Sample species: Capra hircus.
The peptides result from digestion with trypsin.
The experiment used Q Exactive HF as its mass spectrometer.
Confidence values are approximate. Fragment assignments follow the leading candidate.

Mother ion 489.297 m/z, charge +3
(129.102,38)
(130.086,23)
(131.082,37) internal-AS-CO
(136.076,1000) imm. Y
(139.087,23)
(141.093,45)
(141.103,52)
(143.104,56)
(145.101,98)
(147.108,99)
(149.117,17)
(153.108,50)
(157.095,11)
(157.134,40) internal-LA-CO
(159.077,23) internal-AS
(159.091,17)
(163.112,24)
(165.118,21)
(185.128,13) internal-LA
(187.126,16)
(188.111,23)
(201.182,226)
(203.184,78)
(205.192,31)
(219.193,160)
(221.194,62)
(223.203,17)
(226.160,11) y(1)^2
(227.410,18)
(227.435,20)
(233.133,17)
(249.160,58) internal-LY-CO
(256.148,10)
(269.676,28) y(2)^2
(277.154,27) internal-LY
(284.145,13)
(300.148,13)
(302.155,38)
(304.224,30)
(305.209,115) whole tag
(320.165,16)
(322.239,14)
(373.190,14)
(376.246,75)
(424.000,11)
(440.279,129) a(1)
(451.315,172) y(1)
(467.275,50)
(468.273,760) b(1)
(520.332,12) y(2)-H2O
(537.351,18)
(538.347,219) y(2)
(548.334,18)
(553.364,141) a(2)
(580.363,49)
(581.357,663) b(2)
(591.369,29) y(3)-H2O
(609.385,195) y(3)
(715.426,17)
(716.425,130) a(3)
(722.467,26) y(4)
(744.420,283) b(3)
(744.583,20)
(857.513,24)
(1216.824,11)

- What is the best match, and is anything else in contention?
  [iTRAQ8plex]-YLYLASK[iTRAQ8plex] 98%

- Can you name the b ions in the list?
  b1, b2 and b3.

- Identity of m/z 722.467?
  Peak at m/z 722.467, assigned y(4): the last 4 residues (LASK), charge 1+.